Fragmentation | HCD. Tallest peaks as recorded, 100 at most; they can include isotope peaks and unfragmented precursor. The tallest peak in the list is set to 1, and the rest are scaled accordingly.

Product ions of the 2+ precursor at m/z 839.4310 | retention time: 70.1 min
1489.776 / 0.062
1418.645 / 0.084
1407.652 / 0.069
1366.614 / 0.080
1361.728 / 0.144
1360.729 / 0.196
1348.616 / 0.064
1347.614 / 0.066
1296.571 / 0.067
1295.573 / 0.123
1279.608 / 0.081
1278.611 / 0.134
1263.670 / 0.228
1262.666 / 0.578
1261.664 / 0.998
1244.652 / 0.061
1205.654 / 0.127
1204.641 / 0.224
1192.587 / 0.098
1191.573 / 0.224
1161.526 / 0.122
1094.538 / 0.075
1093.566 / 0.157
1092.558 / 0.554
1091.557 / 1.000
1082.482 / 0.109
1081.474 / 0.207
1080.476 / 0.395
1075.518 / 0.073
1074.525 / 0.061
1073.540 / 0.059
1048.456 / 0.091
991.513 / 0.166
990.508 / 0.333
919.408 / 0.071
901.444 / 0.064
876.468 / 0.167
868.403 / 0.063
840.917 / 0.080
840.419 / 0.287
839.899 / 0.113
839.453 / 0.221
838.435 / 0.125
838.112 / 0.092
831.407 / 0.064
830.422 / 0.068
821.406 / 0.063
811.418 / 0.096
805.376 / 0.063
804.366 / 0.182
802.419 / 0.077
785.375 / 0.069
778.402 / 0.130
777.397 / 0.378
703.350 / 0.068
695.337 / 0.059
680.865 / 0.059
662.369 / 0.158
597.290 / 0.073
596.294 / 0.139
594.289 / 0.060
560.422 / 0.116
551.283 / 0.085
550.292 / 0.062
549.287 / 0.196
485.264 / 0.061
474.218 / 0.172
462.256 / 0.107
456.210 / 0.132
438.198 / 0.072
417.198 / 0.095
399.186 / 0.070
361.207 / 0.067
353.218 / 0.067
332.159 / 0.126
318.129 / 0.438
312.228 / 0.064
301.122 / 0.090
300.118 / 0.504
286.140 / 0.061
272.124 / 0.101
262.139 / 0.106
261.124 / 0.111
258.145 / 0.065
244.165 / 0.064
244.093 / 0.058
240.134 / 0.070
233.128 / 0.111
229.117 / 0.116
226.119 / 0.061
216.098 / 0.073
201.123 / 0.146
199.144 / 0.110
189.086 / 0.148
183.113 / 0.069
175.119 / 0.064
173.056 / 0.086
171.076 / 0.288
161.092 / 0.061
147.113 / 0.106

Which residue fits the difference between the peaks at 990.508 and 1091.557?
Observed 101.049, residue mass 101.048, matched to threonine (T).

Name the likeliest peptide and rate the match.
STEVGITNVDLSTVDK (0.99)

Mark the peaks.
147.113 y1+; 161.092 a2+; 171.076 b2-H2O+; 183.113 internal LS-H2O; 189.086 b2+; 201.123 internal LS; 216.098 internal TN; 229.117 internal EV; 262.139 y2+; 286.140 internal EVG; 300.118 b3-H2O+; 301.122 b3-H2O+ isotope; 318.129 b3+; 361.207 y3+; 399.186 b4-H2O+; 417.198 b4+; 456.210 b5-H2O+; 462.256 y4+; 474.218 b5+; 549.287 y5+; 550.292 y5+ isotope; 662.369 y6+; 680.865 y13++; 777.397 y7+; 778.402 y7+ isotope; 785.375 b8-NH3+; 830.422 precursor-H2O++; 876.468 y8+; 990.508 y9+; 991.513 y9+ isotope; 1073.540 y10-H2O+; 1074.525 y10-NH3+; 1091.557 y10+; 1092.558 y10+ isotope; 1093.566 y10+ 2nd isotope; 1204.641 y11+; 1205.654 y11+ isotope; 1261.664 y12+; 1262.666 y12+ isotope; 1263.670 y12+ 2nd isotope; 1360.729 y13+; 1361.728 y13+ isotope; 1489.776 y14+

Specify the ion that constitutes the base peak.
The peak at m/z 1091.557 comes from y10+, that is, the last 10 residues (TNVDLSTVDK), charge 1+.

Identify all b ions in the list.
b2, b3, b4 and b5.